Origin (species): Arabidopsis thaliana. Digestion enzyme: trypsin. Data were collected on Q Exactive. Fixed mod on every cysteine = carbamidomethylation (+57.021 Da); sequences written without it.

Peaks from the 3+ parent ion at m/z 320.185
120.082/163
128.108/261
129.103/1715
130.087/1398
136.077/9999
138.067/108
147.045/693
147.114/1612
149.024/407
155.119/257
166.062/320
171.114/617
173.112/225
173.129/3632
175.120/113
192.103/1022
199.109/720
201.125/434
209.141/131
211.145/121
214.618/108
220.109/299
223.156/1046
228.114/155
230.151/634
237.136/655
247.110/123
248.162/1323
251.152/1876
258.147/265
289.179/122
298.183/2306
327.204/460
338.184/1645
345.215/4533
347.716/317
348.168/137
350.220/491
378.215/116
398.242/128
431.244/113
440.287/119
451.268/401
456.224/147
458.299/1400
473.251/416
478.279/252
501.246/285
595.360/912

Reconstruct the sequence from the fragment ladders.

In neutral form, the 3+ precursor at m/z 320.185 has a mass of 957.533 Da.

y series read C-terminus first; origin at water plus a proton (19.018):
y1 147.114: +128.096 = K
y2 248.162: +101.048 = T
y3 345.215: +97.053 = P
y4 458.299: +113.084 = L/I
y5 595.360: +137.061 = H
The gap from the last y ion to the whole peptide (MH+) is 363.18, which corresponds to a gap, not read here

From these steps alone: <363.18>HLPTK. Read L as L or I.

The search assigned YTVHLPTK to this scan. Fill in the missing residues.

- YTV: calculated 363.179, observed 363.18
Whole peptide: calculated 957.528 Da, measured 957.533.

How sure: secure
Explained peaks:
m/z 129.10: y1-H2O
m/z 130.09: y1-NH3
m/z 136.08: imm(Y)
m/z 147.11: y1
m/z 171.11: internal PT-CO
m/z 173.11: y3++
m/z 173.13: internal TV-CO
m/z 199.11: internal PT
m/z 201.13: internal TV
m/z 209.14: internal VH-CO
m/z 211.15: internal LP
m/z 223.16: internal HL-CO
m/z 230.15: y2-H2O
m/z 237.14: internal VH
m/z 247.11: b2-H2O
m/z 248.16: y2
m/z 251.15: internal HL
m/z 289.18: y5-H2O++
m/z 298.18: y5++
m/z 327.20: y3-H2O
m/z 338.18: internal TVH
m/z 345.22: y3
m/z 347.72: y6++
m/z 350.22: internal VHL
m/z 398.24: y7++
m/z 440.29: y4-H2O
m/z 451.27: internal TVHL
m/z 458.30: y4
m/z 473.25: a4
m/z 501.25: b4
m/z 595.36: y5